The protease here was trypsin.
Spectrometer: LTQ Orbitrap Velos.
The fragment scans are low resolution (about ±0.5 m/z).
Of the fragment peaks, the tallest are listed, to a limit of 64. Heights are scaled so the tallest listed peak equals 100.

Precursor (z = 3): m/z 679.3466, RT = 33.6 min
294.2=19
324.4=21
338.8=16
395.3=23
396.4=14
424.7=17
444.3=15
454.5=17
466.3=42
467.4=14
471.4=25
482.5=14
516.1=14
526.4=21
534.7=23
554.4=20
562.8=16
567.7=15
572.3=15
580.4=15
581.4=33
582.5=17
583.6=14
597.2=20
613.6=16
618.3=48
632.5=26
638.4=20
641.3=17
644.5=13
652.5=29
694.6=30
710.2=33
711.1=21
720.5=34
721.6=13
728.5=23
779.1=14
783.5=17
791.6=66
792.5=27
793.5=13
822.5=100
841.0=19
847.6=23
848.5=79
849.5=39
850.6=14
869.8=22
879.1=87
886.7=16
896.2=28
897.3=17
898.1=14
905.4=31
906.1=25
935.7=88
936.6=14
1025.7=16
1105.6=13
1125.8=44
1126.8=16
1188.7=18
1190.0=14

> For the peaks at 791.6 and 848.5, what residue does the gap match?
A difference of 56.9 is observed; it matches glycine (G), residue mass 57.0.

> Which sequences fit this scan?
VKQDM[+15.9949]PPVGGYGPIDYKR
Match probability: 0.99

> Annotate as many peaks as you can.
466.3 y3, 467.4 y3 13C, 471.4 b4, 581.4 y4, 582.5 y4 13C, 618.3 b5, 694.6 y5, 710.2 y13 2+, 728.5 b14 2+, 783.5 y14 2+, 791.6 y6, 792.5 y6 13C, 841.0 y15 2+, 848.5 y7, 849.5 y7 13C, 905.4 y16 2+, 1025.7 b10, 1125.8 y10, 1126.8 y10 13C, 1188.7 b11

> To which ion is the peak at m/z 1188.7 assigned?
The ion observed at m/z 1188.7 is b11. It represents the first 11 residues (VKQDMPPVGGY), charge 1+.